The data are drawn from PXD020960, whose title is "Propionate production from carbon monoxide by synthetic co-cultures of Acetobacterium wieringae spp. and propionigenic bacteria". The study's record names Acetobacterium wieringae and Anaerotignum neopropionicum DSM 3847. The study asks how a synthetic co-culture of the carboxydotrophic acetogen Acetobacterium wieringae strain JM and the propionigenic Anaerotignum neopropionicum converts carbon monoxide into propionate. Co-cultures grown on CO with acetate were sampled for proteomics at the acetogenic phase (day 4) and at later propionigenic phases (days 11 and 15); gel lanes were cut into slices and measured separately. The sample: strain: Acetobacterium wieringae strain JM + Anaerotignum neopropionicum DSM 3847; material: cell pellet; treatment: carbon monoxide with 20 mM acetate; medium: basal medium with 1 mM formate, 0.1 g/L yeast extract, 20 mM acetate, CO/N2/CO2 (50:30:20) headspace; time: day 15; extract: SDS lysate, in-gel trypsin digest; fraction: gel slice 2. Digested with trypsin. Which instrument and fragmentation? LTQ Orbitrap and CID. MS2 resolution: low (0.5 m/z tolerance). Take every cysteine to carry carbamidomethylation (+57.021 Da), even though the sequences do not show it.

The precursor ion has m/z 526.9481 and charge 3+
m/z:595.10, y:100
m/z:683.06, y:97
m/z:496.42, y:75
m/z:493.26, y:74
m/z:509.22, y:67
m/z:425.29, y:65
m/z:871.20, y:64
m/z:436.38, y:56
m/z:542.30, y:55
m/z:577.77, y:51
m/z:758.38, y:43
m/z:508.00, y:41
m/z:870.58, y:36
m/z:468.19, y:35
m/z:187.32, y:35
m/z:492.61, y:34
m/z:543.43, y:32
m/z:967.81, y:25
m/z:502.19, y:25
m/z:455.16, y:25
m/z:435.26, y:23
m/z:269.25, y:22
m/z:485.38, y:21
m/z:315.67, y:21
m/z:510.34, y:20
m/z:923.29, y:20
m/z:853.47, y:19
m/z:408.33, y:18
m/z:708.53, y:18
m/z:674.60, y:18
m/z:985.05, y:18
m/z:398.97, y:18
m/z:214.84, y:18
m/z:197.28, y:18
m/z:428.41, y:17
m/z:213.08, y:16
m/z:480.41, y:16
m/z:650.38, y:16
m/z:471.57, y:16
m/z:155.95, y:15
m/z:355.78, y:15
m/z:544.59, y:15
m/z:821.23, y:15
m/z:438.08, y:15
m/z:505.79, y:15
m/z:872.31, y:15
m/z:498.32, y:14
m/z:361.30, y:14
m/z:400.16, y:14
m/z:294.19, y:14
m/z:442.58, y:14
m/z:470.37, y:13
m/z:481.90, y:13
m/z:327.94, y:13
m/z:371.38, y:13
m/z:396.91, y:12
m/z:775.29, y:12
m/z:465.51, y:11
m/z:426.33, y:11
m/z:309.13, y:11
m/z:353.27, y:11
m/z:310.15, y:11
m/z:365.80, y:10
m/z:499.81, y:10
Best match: TIQTGADAIIVAMM(ox)K
How sure: 90%
Could also be: TIQTGADAIIVAM(ox)MK (prob. 10%)
These differ only in where the modification sits.
Modified residues: oxidation on M14
Calculated mass: 1577.8157 Da
Matched intensity: 41%
Bond coverage: 7 of 14
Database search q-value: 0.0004
Protein: R-phenyllactate dehydratase beta subunit (fldC, A0A136WEH2)
Protein positions: 311-325
Peak identities (top candidate):
187.32	a2
294.19	y2
425.29	y3
426.33	y3 13C
436.38	b9²⁺
493.26	b10²⁺
496.42	y4
542.30	b11²⁺
577.77	b12²⁺
595.10	y5
683.06	y13²⁺
708.53	y6
758.38	b8